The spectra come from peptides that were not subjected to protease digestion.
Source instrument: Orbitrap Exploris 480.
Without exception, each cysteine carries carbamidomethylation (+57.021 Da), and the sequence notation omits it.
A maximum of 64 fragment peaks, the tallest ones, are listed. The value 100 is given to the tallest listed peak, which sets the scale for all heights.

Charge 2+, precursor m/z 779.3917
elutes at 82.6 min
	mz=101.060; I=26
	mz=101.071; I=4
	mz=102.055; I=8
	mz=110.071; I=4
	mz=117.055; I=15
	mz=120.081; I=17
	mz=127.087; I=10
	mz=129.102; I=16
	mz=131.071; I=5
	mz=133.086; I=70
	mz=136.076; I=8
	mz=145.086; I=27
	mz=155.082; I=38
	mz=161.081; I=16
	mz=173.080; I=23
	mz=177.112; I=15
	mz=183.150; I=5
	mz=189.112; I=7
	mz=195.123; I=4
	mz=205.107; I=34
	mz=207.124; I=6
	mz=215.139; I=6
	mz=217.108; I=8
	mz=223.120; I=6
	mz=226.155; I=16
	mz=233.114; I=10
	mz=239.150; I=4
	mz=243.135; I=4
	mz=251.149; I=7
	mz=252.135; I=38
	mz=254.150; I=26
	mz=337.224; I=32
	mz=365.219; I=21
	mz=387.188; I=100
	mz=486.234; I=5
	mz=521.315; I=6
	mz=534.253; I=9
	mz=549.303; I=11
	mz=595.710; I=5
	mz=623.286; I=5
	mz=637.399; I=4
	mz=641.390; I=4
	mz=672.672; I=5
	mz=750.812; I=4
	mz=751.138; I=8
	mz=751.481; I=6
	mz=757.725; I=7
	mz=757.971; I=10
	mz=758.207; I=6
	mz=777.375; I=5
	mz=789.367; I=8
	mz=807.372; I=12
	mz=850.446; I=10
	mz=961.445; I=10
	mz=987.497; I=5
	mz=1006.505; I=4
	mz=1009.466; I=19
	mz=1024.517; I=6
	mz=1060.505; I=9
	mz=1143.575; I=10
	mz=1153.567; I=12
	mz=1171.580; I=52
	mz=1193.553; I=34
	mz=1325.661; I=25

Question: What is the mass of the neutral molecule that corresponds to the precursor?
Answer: 1556.769 Da; that is (m/z − 1.00728) times 2.

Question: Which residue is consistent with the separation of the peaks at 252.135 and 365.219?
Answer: The spacing of 113.084 matches leucine or isoleucine (L/I), whose residue mass is 113.084.

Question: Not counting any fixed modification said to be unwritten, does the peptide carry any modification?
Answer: No modification to report.

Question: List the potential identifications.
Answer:
* GPPIPSPGFSSFPGVD: 0.90

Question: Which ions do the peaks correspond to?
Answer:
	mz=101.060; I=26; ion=n/a
	mz=101.071; I=4; ion=n/a
	mz=102.055; I=8; ion=n/a
	mz=110.071; I=4; ion=n/a
	mz=117.055; I=15; ion=n/a
	mz=120.081; I=17; ion=immonium F
	mz=127.087; I=10; ion=a(2)
	mz=129.102; I=16; ion=n/a
	mz=131.071; I=5; ion=n/a
	mz=133.086; I=70; ion=n/a
	mz=136.076; I=8; ion=n/a
	mz=145.086; I=27; ion=n/a
	mz=155.082; I=38; ion=b(2)
	mz=161.081; I=16; ion=n/a
	mz=173.080; I=23; ion=n/a
	mz=177.112; I=15; ion=n/a
	mz=183.150; I=5; ion=n/a
	mz=189.112; I=7; ion=n/a
	mz=195.123; I=4; ion=n/a
	mz=205.107; I=34; ion=n/a
	mz=207.124; I=6; ion=n/a
	mz=215.139; I=6; ion=n/a
	mz=217.108; I=8; ion=n/a
	mz=223.120; I=6; ion=n/a
	mz=226.155; I=16; ion=n/a
	mz=233.114; I=10; ion=y(2)
	mz=239.150; I=4; ion=n/a
	mz=243.135; I=4; ion=n/a
	mz=251.149; I=7; ion=n/a
	mz=252.135; I=38; ion=b(3)
	mz=254.150; I=26; ion=int. PGV
	mz=337.224; I=32; ion=a(4)
	mz=365.219; I=21; ion=b(4)
	mz=387.188; I=100; ion=y(4)
	mz=486.234; I=5; ion=int. PSPGF
	mz=521.315; I=6; ion=n/a
	mz=534.253; I=9; ion=y(5)
	mz=549.303; I=11; ion=b(6)
	mz=595.710; I=5; ion=n/a
	mz=623.286; I=5; ion=int. PGFSSF
	mz=637.399; I=4; ion=n/a
	mz=641.390; I=4; ion=n/a
	mz=672.672; I=5; ion=n/a
	mz=750.812; I=4; ion=n/a
	mz=751.138; I=8; ion=n/a
	mz=751.481; I=6; ion=n/a
	mz=757.725; I=7; ion=n/a
	mz=757.971; I=10; ion=n/a
	mz=758.207; I=6; ion=n/a
	mz=777.375; I=5; ion=n/a
	mz=789.367; I=8; ion=n/a
	mz=807.372; I=12; ion=n/a
	mz=850.446; I=10; ion=b(9)
	mz=961.445; I=10; ion=n/a
	mz=987.497; I=5; ion=n/a
	mz=1006.505; I=4; ion=b(11)-H2O
	mz=1009.466; I=19; ion=y(10)
	mz=1024.517; I=6; ion=b(11)
	mz=1060.505; I=9; ion=n/a
	mz=1143.575; I=10; ion=n/a
	mz=1153.567; I=12; ion=b(12)-H2O
	mz=1171.580; I=52; ion=b(12)
	mz=1193.553; I=34; ion=y(12)
	mz=1325.661; I=25; ion=b(14)